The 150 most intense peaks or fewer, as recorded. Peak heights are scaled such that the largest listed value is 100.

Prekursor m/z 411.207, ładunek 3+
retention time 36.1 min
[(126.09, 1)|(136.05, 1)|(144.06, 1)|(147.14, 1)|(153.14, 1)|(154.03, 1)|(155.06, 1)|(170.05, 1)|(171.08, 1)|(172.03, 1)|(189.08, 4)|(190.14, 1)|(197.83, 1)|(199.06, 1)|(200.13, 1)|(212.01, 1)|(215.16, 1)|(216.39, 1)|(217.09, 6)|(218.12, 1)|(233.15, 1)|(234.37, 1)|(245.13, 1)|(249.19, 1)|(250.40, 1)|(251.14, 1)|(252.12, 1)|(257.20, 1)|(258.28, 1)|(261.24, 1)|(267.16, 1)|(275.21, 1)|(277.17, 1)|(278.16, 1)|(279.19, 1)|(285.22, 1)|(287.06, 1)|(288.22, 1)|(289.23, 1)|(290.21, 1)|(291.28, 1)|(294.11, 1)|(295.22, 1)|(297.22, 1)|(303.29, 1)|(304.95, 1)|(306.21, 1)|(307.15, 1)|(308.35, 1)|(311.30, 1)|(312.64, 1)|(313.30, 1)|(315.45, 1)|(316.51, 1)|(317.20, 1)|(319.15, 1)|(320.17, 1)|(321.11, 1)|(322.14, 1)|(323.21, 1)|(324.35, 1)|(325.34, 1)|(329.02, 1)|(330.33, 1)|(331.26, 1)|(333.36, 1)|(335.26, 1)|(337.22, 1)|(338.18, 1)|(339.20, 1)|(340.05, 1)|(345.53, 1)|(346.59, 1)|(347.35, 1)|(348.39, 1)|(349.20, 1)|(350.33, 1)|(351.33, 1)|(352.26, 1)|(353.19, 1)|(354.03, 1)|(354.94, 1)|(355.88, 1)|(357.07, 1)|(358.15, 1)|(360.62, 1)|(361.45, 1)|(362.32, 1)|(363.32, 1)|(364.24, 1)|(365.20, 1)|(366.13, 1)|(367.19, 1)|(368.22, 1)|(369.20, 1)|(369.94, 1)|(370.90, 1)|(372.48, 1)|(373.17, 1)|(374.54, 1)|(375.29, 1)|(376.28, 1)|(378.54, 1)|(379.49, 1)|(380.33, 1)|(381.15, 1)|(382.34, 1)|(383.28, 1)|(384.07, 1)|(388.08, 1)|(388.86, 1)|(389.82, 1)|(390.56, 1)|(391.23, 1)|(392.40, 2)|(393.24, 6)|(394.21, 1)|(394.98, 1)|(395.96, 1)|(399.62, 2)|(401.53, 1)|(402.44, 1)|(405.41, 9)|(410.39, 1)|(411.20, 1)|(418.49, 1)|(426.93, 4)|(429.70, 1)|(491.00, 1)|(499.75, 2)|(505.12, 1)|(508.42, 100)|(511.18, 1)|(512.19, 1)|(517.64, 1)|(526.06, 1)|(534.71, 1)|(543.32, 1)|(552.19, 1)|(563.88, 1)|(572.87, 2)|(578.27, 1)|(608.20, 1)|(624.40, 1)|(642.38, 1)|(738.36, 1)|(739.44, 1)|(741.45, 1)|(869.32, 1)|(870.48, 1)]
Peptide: SEYNNLHVQK (0.99)
Monoisotopic mass: 1230.5993 Da; Explained intensity: 69%; Bond coverage: 3 of 9; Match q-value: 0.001; Organism: Borreliella burgdorferi; Measured neutral mass: 1230.599 Da; Order taken from the database: N4-K10
Fragment annotation: a2 189.08; b2 217.09; parent-H2O(3+) 405.41; y7(2+) 426.93; y8(2+) 508.42; y9(2+) 572.87

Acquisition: The biological material was derived from Borreliella burgdorferi. Sample conditions: run type: fraction series; strain: B31-5A4; material: cell lysate; medium: BSK-II medium; extract: glycerol gradient 10-40% fraction; fraction: fraction 5. Proteolysis: trypsin. Fragmentation: CID; instrument: LTQ Orbitrap Velos. Fragment tolerance: 0.5 m/z.